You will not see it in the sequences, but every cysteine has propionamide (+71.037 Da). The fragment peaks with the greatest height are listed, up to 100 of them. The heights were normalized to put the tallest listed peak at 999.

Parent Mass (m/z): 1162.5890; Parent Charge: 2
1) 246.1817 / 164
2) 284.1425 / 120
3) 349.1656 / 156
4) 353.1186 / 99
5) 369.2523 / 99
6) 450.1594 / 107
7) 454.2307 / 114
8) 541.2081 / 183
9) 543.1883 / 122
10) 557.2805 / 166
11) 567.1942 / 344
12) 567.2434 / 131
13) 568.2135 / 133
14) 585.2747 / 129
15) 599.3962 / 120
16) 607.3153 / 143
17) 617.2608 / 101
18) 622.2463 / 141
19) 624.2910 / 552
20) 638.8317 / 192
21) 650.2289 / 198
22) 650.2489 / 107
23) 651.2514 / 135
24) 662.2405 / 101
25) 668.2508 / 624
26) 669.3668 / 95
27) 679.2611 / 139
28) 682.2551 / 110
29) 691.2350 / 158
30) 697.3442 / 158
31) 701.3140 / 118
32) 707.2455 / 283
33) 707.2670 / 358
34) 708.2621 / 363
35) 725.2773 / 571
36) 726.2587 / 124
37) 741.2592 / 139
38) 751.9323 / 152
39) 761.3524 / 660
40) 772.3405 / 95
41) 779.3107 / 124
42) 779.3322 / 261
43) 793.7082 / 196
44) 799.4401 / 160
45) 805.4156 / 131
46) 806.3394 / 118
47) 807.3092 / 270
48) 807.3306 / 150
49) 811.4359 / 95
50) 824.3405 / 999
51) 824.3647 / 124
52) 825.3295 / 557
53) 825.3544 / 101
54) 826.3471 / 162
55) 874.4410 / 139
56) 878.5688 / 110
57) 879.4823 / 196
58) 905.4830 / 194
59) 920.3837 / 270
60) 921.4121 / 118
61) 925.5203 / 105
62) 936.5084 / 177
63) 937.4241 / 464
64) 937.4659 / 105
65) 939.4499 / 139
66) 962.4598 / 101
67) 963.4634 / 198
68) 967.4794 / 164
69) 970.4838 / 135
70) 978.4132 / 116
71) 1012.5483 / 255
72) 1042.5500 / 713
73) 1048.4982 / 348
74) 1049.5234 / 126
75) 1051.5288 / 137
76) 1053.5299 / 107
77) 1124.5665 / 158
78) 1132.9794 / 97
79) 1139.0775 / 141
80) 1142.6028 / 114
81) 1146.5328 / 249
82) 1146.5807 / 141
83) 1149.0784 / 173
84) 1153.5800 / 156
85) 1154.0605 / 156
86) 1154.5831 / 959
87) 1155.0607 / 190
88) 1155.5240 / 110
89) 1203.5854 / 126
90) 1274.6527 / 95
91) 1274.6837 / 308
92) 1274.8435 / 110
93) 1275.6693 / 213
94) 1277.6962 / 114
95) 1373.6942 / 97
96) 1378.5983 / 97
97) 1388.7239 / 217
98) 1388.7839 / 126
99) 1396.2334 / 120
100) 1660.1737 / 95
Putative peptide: (pyro)-QEPDNTGVLLLLSSIHFQCR
Estimated probability: 99%
Modified residues: cyclisation to pyroglutamate on the N-terminus | Precursor mass error: +0.2 ppm | Intensity explained: 38%
Peak assignments: y(2)+ = 349.1656, b(5)+ = 567.1942, y(4)+ = 624.2910, b(6)-H2O+ = 650.2489, b(6)+ = 668.2508, b(7)-H2O+ = 707.2670, b(7)+ = 725.2773, y(5)+ = 761.3524, b(8)-H2O+ = 806.3394, b(8)-NH3+ = 807.3092, b(8)+ = 824.3405, y(6)+ = 874.4410, y(15)++ = 879.4823, b(9)-NH3+ = 920.3837, y(16)++ = 936.5084, b(9)+ = 937.4241, y(18)++ = 1042.5500, y(8)+ = 1048.4982, b(11)-NH3+ = 1146.5807, p-H2O++ = 1153.5800, p-NH3++ = 1154.0605, y(10)+ = 1274.6527

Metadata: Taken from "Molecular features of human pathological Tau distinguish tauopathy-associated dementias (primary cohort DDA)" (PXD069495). organism=Homo sapiens. The digestion used trypsin. Spectrometer: timsTOF Pro.